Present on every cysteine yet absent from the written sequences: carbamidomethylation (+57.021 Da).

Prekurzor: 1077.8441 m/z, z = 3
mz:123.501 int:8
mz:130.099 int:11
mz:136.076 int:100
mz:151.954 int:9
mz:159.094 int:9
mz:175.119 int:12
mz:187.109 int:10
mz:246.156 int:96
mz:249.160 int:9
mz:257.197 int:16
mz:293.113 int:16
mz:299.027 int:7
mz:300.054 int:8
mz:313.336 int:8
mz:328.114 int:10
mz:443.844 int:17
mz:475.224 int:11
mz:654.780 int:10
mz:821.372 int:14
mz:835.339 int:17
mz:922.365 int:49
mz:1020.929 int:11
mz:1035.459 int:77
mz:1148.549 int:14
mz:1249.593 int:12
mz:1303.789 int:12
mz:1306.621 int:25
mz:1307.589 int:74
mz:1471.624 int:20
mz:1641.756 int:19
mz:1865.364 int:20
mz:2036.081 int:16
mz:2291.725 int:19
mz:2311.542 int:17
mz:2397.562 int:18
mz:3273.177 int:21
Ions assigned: 175.119 y_1 +R, 246.156 y_2 +A, 475.224 y_4 +ND, 835.339 y_7 +NMD, 922.365 y_8 +S, 1035.459 y_9 +L, 1148.549 y_10 +I, 1249.593 y_11 +T, 1306.621 y_12 +G, 1307.589 b_10, 328.114 b_3-H2O, 187.109 int(VS), 293.113 int(YE), 136.076 Imm-Y, 159.094 Imm-W
Call: DTEWMRPVYEYLGVSVGTILSNMDNDAR - 90%
PTMs: none
Error: +2.9 ppm
Share of listed intensity explained: 65%
Backbone bonds with an ion: 10 of 27
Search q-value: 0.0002
Protein match: Protein translocase subunit SecA (secA, A0AAE6M922)
Observed mass: 3230.510 Da

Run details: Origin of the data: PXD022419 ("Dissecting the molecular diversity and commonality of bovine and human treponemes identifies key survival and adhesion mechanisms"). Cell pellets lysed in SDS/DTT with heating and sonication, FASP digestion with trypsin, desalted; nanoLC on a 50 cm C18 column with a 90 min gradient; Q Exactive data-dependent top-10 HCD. The digestion used trypsin. The instrument was Q Exactive.